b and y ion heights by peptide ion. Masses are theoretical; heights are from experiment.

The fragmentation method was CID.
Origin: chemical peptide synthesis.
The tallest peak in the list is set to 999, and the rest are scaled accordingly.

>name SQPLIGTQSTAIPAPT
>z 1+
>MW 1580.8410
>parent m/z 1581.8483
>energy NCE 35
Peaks
> 1462.7900 (10) [b15]
> 1366.7577 (110) [y14]
> 1365.7373 (180) [b14]
> 1294.7002 (10) [b13]
> 1197.6473 (999) [b12]
> 1084.5634 (160) [b11]
> 1043.5367 (20) [y11]
> 1013.5262 (40) [b10]
> 912.4785 (20) [b9]
> 825.4465 (30) [b8]
> 697.3879 (20) [b7]
$$$$

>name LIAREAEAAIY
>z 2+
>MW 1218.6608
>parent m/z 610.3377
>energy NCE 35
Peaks
> 1038.5942 (90) [b10]
> 993.5000 (10) [y9]
> 925.5101 (579) [b9]
> 854.4730 (70) [b8]
> 783.4359 (60) [b7]
> 654.3933 (20) [b6]
> 566.2820 (20) [y5]
> 519.8007 (999) [b10^2]
> 497.2536 (10) [y9^2]
> 463.2587 (689) [b9^2]
> 454.3136 (50) [b4]
> 437.2395 (20) [y4]
> 427.7402 (50) [b8^2]
> 366.2024 (10) [y3]
> 295.1652 (110) [y2]
> 182.0812 (20) [y1]
$$$$

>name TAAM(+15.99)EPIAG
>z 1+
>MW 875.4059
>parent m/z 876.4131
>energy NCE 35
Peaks
> 801.3811 (999) [b8]
> 730.3440 (420) [b7]
> 704.3284 (120) [y7]
> 633.2913 (60) [y6]
> 617.2599 (20) [b6]
> 520.2072 (230) [b5]
> 486.2558 (50) [y5]
> 391.1646 (20) [b4]
> 357.2133 (110) [y4]
$$$$